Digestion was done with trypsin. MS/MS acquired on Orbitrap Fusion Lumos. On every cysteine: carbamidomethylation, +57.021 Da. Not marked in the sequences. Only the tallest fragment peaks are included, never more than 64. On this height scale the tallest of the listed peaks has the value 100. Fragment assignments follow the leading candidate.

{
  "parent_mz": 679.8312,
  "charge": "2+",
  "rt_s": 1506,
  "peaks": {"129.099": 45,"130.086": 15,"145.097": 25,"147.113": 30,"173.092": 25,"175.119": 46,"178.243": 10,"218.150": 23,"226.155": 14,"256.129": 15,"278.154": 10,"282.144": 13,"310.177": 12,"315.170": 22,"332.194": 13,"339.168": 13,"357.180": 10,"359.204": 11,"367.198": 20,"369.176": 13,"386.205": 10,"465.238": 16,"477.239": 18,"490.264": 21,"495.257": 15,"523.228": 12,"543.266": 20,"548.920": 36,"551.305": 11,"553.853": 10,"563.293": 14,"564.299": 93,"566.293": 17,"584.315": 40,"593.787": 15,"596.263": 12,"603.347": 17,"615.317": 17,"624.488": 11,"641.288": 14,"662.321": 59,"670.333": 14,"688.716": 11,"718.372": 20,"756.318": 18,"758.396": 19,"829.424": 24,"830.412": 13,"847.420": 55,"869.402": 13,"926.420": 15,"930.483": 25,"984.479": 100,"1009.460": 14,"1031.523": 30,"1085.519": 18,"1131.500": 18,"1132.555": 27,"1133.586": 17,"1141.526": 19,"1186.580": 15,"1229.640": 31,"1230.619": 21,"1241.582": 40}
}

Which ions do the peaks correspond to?
147.113 -> y1 +K | 218.150 -> y2 +A | 332.194 -> y3 +N | 490.264 -> y5 +GT | 603.347 -> y6 +L | 718.372 -> y7 +D | 847.420 -> y8 +E | 984.479 -> y9 +H | 1085.519 -> y10 +T | 543.266 -> y10++ | 1186.580 -> y11 +T | 593.787 -> y11++ | 173.092 -> b2 +TA | 641.288 -> b6 | 756.318 -> b7 +D | 869.402 -> b8 +L | 926.420 -> b9 +G | 1141.526 -> b11 +TN | 130.086 -> y1-NH3 | 315.170 -> y3-NH3 | 256.129 -> b3-H2O | 357.180 -> b4-H2O | 1009.460 -> b10-H2O | 145.097 -> a2 | 386.205 -> int LGTN

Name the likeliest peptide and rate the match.
TATTHEDLGTNAK - 0.99

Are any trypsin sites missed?
No.

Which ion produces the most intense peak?
m/z 984.479 is due to y9, that is, the last 9 residues (HEDLGTNAK), charge 1+.

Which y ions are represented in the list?
y1, y2, y3, y5, y6, y7, y8, y9, y10 and y11.

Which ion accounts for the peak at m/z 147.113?
The identity of the m/z 147.113 peak is y1: the last residue (K), charge 1+.